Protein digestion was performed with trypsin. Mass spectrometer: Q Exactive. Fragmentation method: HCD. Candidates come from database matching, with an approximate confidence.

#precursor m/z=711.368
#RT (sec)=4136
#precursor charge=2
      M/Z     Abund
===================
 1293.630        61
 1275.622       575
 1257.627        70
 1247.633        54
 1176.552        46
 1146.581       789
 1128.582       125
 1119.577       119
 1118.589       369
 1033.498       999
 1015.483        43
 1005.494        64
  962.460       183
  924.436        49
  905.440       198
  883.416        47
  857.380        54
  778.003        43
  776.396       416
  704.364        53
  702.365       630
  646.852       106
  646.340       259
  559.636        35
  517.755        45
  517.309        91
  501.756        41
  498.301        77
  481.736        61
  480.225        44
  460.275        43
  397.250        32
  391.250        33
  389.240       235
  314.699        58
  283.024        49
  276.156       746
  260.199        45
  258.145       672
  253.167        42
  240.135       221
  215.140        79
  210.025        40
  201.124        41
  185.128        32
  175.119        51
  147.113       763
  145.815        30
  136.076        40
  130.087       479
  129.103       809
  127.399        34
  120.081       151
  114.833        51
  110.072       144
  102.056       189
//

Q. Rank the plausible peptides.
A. EVLRYDEGAIEK
Confidence: 99%
Lower-ranked matches: none in contention

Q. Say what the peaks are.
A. y1 = 147.113, y2 = 276.156, y3 = 389.240, y4 = 460.275, y6 = 646.340, y8 = 924.436, y11^2 = 646.852, b4 = 498.301, b6 = 776.396, b7 = 905.440, b8 = 962.460, b8^2 = 481.736, b9 = 1033.498, b10 = 1146.581, b11 = 1275.622, y1-H2O = 129.103, y1-NH3 = 130.087, y2-H2O = 258.145, b9-H2O = 1015.483, a1 = 102.056, a2 = 201.124, a10 = 1118.589, a11 = 1247.633, prec-H2O^2 = 702.365, AI internal = 185.128, imm(Y) = 136.076

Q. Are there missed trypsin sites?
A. Cleavage was missed after R4, for a total of 1.

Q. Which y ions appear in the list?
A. y1, y2, y3, y4, y6, y8 and y11.

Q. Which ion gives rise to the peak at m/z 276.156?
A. m/z 276.156 represents y2, namely the last 2 residues (EK), charge 1+.

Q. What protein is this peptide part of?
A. Succinyl-CoA:glutarate CoA-transferase (Sugct, Q7TNE1), residues 412 to 423.